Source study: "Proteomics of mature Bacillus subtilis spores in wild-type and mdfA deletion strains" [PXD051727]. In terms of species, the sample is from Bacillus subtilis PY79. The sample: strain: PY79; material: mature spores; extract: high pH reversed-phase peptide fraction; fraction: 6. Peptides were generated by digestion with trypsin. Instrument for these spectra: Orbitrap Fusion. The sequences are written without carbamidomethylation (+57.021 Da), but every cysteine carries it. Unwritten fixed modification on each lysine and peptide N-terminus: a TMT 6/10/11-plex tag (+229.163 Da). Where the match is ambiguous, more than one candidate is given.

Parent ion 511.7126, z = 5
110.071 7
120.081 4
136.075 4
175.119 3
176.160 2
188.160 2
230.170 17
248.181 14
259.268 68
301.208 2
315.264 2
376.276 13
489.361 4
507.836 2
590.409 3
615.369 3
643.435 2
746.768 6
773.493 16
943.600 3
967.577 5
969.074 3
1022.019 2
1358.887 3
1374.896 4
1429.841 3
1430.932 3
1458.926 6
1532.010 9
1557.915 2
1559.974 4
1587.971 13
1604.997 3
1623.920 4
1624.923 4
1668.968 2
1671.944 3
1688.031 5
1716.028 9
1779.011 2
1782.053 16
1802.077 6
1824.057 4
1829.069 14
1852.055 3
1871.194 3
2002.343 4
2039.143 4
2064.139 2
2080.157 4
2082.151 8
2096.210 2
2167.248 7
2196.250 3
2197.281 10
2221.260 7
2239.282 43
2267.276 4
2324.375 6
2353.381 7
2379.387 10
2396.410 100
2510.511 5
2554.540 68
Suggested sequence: no peptide assigned
Neutral mass: 2553.527 Da